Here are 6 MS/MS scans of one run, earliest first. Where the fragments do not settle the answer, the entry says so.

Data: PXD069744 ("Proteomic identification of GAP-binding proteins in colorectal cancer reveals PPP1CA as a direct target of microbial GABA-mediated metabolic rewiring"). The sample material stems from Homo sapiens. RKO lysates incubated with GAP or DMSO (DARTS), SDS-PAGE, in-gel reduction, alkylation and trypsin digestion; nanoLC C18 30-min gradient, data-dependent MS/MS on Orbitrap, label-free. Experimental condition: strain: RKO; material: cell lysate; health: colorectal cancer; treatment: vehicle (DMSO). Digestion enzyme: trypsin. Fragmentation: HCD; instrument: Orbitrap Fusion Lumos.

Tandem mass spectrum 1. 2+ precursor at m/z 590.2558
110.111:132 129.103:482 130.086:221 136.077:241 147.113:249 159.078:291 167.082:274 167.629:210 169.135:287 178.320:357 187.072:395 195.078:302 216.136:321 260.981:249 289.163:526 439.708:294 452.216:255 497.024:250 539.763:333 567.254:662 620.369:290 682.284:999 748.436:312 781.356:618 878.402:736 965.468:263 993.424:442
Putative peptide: unknown

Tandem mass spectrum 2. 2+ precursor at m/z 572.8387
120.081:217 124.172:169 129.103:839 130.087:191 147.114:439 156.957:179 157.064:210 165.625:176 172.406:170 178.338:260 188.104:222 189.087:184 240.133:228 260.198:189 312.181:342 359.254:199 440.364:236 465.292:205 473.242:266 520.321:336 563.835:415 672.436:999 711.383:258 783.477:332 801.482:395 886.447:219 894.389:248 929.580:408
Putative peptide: NTKEPTLTLK (confidence 95%)
Error: +11.3 ppm
Peak assignments: y1-H2O (129.103) | y1-NH3 (130.087) | y1 (147.114) | a2 (188.104) | y2 (260.198) | y8^2+ (465.292) | b4 (473.242) | p-H2O^2+ (563.835) | y6 (672.436) | y7-H2O (783.477) | y7 (801.482) | y8 (929.580)

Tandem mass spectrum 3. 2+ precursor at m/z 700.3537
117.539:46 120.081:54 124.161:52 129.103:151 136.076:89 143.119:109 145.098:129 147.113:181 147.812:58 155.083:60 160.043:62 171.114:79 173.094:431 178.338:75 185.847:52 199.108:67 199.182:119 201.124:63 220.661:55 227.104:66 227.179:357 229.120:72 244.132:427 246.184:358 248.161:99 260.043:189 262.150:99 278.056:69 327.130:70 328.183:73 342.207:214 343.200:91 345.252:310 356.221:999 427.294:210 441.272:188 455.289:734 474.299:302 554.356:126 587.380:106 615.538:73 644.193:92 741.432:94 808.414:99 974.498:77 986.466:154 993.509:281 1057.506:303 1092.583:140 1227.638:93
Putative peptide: TAAVANSM[Oxidation]NYLTK (confidence 90%)
Error: +8.2 ppm
Peak assignments: y1-H2O (129.103) | immonium Y (136.076) | a2 (145.098) | y1 (147.113) | b2-H2O (155.083) | b2 (173.094) | b3 (244.132) | y2 (248.161) | b4 (343.200) | y8 (986.466) | y9-CH4SO (993.509) | y9 (1057.506) | y10-CH4SO (1092.583)

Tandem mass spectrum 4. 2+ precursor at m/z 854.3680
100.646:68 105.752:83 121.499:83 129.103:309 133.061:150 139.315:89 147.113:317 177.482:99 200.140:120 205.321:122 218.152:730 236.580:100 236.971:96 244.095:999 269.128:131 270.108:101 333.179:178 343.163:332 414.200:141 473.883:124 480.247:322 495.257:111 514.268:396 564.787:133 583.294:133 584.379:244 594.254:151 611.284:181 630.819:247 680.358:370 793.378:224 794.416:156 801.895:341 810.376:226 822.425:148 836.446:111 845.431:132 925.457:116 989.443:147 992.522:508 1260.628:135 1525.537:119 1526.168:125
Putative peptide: unassigned

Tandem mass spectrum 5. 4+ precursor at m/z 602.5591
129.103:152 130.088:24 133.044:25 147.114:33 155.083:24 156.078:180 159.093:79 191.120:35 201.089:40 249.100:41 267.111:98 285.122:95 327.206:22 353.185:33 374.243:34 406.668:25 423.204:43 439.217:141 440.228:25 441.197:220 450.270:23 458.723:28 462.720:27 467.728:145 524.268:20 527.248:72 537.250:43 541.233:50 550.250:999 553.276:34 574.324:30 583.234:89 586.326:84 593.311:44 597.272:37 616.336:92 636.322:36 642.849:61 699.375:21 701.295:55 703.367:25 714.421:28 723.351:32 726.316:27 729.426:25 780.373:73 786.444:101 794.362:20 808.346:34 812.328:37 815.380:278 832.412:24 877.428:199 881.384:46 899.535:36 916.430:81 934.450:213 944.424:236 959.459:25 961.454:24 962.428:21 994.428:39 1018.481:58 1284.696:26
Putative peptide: unidentified

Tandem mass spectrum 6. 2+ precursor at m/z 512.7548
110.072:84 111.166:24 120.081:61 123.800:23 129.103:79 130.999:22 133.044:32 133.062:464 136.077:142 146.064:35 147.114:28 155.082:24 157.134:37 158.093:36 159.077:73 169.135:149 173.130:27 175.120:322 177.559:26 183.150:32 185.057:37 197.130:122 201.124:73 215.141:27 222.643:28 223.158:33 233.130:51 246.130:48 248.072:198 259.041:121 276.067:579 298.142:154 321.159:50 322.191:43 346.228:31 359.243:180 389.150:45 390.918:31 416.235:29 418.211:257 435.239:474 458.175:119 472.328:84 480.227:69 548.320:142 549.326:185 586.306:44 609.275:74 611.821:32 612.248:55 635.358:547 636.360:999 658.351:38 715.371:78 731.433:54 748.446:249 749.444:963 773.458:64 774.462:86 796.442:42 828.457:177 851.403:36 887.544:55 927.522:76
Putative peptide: unassigned